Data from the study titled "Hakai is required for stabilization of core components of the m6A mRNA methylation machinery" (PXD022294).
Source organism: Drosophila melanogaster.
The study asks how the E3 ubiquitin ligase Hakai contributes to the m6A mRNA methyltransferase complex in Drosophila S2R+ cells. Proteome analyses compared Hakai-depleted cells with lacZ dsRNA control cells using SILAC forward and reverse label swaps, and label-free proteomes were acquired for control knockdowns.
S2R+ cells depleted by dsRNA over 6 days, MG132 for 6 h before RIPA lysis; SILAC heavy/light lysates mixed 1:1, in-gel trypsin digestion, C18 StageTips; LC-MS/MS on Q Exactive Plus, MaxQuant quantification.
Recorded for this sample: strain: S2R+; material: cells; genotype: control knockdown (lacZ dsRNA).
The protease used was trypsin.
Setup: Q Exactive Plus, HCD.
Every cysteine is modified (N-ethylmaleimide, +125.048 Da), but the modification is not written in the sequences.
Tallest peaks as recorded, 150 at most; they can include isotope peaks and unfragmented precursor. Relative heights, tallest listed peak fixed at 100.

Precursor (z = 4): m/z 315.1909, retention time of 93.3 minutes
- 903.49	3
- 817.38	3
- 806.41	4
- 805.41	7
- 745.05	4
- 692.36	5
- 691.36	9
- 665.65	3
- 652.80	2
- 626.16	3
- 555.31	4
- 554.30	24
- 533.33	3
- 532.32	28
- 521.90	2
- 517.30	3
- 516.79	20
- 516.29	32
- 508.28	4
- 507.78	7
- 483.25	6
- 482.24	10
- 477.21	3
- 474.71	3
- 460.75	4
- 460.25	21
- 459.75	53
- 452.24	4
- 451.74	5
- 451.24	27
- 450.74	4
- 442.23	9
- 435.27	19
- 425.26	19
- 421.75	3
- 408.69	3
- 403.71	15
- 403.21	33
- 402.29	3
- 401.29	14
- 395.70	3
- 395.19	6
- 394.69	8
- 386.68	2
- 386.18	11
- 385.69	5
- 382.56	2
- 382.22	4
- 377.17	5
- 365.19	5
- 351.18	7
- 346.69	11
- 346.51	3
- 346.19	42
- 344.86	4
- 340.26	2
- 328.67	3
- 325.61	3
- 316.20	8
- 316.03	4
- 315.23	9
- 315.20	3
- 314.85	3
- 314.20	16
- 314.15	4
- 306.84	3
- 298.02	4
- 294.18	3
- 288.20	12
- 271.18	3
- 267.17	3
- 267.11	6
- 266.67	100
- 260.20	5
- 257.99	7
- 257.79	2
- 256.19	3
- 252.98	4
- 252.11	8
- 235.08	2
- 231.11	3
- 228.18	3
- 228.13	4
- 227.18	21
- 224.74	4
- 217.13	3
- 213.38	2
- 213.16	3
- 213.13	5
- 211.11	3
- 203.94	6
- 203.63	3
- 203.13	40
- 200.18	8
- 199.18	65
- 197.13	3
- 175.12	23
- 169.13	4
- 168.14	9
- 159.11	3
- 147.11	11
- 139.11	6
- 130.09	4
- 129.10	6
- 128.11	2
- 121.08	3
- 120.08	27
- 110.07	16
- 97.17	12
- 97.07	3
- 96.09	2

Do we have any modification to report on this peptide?
None.

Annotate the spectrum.
110.07 imm H, 175.12 y1, 199.18 a2, 200.18 a2 M+1, 213.13 y3++, 227.18 b2, 228.13 internal LN, 228.18 b2 M+1, 252.11 internal NH, 267.11 internal HE, 271.18 y2-NH3, 288.20 y2, 306.84 y7+++, 340.26 b3, 346.19 y5++, 346.69 y5++ M+1, 365.19 internal LNH, 382.22 y9+++, 382.56 y9+++ M+1, 394.69 y6-NH3++, 395.19 y6-NH3++ M+1, 395.70 y6-NH3++ M+2, 403.21 y6++, 403.71 y6++ M+1, 425.26 y3, 450.74 y7-H2O++, 451.24 y7-NH3++, 451.74 y7-NH3++ M+1, 452.24 y7-NH3++ M+2, 459.75 y7++, 460.25 y7++ M+1, 460.75 y7++ M+2, 507.78 y8-NH3++, 508.28 y8-NH3++ M+1, 516.29 y8++, 516.79 y8++ M+1, 517.30 y8++ M+2, 554.30 y4, 555.31 y4 M+1, 691.36 y5, 692.36 y5 M+1, 805.41 y6, 806.41 y6 M+1

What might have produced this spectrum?
LLLLNHEHLR (99%)